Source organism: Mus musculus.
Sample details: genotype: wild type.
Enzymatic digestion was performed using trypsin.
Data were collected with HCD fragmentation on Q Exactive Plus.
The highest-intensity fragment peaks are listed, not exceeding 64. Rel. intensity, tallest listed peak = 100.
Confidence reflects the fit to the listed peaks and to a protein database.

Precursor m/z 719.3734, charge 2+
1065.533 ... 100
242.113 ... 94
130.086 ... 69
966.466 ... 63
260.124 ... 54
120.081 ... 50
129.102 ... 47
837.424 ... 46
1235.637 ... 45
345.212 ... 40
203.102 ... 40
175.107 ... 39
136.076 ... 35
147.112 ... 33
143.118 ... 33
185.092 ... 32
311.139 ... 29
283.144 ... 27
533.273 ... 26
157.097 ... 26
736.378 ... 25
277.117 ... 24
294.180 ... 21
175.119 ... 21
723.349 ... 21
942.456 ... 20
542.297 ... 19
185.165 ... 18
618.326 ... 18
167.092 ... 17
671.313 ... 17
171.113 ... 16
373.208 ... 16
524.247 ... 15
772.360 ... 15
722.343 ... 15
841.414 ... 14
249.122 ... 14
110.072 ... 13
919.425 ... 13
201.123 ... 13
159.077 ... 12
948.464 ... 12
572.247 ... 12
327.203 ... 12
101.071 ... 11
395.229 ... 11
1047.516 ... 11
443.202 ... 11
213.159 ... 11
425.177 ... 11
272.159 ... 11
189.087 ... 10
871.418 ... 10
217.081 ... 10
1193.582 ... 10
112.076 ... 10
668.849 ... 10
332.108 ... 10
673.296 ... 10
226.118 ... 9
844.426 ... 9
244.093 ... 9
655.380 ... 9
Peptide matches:
1) TTGIVETH(+57.02)FTFK (prob. 90%)
Error: +1.6 ppm
Bond coverage: 11 of 11
Measured neutral mass: 1436.732 Da
Peaks accounted for: y8 (1065.533), b3-H2O (242.113), y1-NH3 (130.086), y7 (966.466), b3 (260.124), imm F (120.081), y1-H2O (129.102), y6 (837.424), y10 (1235.637), a4 (345.212), b2 (203.102), a2 (175.107), y1 (147.112), int. GI-CO (143.118), b2-H2O (185.092), y8++ (533.273), y5 (736.378), y2 (294.180), y4 (542.297), int. IV-CO (185.165), y10++ (618.326), int. GI (171.113), b4 (373.208), int. VETH(+57.02) (524.247), int. FT (249.122), imm H (110.072), int. TG (159.077), y7-H2O (948.464), int. ETH(+57.02)F (572.247), y3 (395.229), y8-H2O (1047.516), int. TH(+57.02)F (443.202), int. IV (213.159), int. ETH(+57.02) (425.177), int. TGI (272.159), y11++ (668.849)